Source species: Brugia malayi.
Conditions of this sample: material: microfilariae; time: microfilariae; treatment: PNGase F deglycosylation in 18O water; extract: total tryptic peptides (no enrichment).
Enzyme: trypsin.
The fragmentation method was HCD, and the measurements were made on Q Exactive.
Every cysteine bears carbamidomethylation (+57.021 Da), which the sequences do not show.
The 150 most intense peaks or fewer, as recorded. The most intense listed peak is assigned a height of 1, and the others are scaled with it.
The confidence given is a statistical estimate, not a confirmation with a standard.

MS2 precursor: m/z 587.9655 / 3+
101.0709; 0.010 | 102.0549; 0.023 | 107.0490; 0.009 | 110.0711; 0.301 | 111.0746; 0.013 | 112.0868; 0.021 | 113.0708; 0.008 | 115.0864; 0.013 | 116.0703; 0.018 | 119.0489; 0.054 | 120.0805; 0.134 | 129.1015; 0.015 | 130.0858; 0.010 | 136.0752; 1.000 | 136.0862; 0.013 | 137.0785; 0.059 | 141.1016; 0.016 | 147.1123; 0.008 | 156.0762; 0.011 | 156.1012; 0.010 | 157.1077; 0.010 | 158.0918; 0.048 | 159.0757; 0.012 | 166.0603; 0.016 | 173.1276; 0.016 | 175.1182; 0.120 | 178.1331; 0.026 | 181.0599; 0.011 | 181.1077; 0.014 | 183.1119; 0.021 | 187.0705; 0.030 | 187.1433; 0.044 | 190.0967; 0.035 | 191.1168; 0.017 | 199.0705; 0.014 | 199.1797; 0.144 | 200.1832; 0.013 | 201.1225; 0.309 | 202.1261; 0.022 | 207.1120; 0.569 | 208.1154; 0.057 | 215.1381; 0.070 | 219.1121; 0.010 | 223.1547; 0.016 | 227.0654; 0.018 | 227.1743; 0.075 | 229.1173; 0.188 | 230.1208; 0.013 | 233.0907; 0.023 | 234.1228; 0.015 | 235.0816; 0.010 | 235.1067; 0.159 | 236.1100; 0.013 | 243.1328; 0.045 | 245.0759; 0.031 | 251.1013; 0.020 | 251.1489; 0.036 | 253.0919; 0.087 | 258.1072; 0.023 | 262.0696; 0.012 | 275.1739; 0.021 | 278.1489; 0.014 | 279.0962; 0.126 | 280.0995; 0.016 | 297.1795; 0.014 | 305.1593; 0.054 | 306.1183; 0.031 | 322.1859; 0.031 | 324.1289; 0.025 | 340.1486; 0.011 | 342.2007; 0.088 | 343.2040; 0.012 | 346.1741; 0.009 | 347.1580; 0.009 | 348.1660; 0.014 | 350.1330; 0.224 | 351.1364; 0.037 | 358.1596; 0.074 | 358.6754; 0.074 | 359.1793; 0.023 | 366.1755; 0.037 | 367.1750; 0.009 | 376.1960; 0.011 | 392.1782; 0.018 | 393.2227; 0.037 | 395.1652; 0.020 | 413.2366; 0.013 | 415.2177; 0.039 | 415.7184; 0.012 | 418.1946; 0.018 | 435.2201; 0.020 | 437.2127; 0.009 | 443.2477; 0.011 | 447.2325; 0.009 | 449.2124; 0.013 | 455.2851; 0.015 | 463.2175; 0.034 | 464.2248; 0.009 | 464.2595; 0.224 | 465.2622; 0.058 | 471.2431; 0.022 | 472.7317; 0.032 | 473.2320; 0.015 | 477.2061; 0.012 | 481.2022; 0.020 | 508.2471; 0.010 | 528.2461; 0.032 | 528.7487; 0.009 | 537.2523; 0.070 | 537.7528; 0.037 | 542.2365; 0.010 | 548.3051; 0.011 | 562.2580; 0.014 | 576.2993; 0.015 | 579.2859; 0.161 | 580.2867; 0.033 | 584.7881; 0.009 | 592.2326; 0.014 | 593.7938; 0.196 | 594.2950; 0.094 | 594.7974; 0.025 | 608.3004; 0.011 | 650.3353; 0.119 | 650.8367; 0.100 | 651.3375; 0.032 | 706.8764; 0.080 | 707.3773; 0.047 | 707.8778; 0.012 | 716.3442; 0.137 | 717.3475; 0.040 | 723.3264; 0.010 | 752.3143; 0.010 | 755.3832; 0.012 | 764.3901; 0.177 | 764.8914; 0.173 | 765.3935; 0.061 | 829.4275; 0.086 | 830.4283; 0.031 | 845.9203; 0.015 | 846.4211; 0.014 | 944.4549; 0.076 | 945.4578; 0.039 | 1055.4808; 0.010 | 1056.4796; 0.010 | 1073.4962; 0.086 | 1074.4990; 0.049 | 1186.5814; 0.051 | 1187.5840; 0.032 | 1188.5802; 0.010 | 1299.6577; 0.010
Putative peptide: AYDLLLEDLHDAAFR (99%)
PTMs: none; Theoretical neutral mass: 1760.8733 Da; Precursor error: +0.7 ppm; Share of listed intensity explained: 91%; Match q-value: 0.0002
Assigned peaks:
E immonium 102.05
H immonium 110.07
H immonium iso1 111.07
R-NH3 immonium 112.09
F immonium 120.08
Y immonium 136.08
Y immonium iso1 137.08
y1-H2O 157.11
y1-NH3 158.09
DA-CO internal 159.08
y1 175.12
DA internal 187.07
AF-CO internal 191.12
LL-CO internal 199.18
LL-CO internal iso1 200.18
DL-CO internal 201.12
DL-CO internal iso1 202.13
a2 207.11
a2 iso1 208.12
LE-CO internal 215.14
AF internal 219.11
LH-CO internal 223.15
ED-H2O internal 227.07
LL internal 227.17
DL internal 229.12
DL internal iso1 230.12
b2 235.11
b2 iso1 236.11
LE internal 243.13
ED internal 245.08
YD-CO internal 251.10
LH internal 251.15
HD internal 253.09
DAA internal 258.11
YD internal 279.10
YD internal iso1 280.10
y2-NH3 305.16
y2 322.19
HDA internal 324.13
LED-H2O internal 340.15
DLL internal 342.20
DLL internal iso1 343.20
b3 350.13
b3 iso1 351.14
LED internal 358.16
y6++ 358.68
y6++ iso1 359.18
DLH internal 366.18
DLH internal iso1 367.18
y3-NH3 376.20
YDL internal 392.18
y3 393.22
HDAA internal 395.17
y7++ 415.22
y7++ iso1 415.72
a4 435.22
LHDA internal 437.21
y4-NH3 447.23
DLLL internal 455.29
b4 463.22
b4 iso1 464.22
y4 464.26
y4 iso1 465.26
LLED internal 471.24
y8++ 472.73
y8++ iso1 473.23
DLHD internal 481.20
y9-H2O++ 528.25
y9-H2O++ iso1 528.75
y9++ 537.25
y9++ iso1 537.75
a5 548.31
y5-NH3 562.26
b5 576.30
y5 579.29
y5 iso1 580.29
y10-H2O++ 584.79
y10++ 593.79
y10++ iso1 594.30
y10++ iso2 594.80
y11++ 650.34
y11++ iso1 650.84
y11++ iso2 651.34
y12++ 706.88
y12++ iso1 707.38
y12++ iso2 707.88
y6 716.34
y6 iso1 717.35
y13-H2O++ 755.38
y13++ 764.39
y13++ iso1 764.89
y13++ iso2 765.39
y7 829.43
y7 iso1 830.43
y14++ 845.92
y14++ iso1 846.42
y8 944.45
y8 iso1 945.46
y9-H2O 1055.48
y9-H2O iso1 1056.48
y9 1073.50
y9 iso1 1074.50
y10 1186.58
y10 iso1 1187.58
y10 iso2 1188.58
y11 1299.66